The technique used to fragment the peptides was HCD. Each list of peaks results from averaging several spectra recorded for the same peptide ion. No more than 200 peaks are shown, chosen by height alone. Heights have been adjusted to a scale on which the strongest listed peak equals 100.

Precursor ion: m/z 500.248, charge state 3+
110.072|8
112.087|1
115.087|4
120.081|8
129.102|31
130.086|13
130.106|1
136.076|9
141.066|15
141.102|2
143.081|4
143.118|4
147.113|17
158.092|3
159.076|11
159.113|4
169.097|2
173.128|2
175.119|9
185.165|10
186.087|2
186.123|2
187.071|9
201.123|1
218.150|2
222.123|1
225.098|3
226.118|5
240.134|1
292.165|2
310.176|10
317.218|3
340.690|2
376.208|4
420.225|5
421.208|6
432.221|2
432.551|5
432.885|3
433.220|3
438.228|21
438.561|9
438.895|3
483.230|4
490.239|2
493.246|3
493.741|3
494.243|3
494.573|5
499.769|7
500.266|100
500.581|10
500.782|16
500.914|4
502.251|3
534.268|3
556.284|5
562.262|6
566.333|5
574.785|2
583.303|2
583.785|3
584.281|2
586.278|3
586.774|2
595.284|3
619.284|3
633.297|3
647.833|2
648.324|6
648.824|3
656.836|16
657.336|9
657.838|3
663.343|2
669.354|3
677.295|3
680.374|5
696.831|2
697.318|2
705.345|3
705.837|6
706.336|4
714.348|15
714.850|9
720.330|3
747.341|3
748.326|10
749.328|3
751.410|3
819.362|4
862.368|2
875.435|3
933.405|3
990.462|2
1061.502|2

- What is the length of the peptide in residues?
  Its length is 12 residues.

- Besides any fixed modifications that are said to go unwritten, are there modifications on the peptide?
  The answer is no.

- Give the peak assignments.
  147.113: y1; 310.176: y2; 566.333: y4; 680.374: y5; 340.690: y5++; 751.410: y6; 376.208: y6++; 583.303: y9++; 656.836: y10++; 438.228: y10+++; 714.348: y11++; 187.071: b2; 490.239: b4; 619.284: b5; 748.326: b6; 819.362: b7; 933.405: b8; 1061.502: b9; 595.284: b10++; 129.102: y1-H2O; 130.086: y1-NH3; 292.165: y2-H2O; 420.225: y3-H2O; 421.208: y3-NH3; 663.343: y5-NH3; 432.221: y7-NH3++; 574.785: y9-NH3++; 647.833: y10-H2O++; 648.324: y10-NH3++; 705.345: y11-H2O++; 705.837: y11-NH3++; 586.278: b10-H2O++; 159.076: a2; 720.330: a6; 494.573: parent-NH3+++; 158.092: internal AN-CO; 186.087: internal AN; 433.220: internal FRE; 534.268: internal NKQY; 562.262: internal FREE; 112.087: imm(R-NH3); 120.081: imm(F); 136.076: imm(Y); 130.106: y1-H2O 13C; 438.561: y10+++ 13C; 438.895: y10+++ 13C2; 586.774: b10-H2O++ 13C; 648.824: y10-NH3++ 13C; 657.336: y10++ 13C; 657.838: y10++ 13C2; 706.336: y11-NH3++ 13C; 714.850: y11++ 13C; 749.328: b6 13C

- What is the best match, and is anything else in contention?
  ADFREEANKQYK (0.99)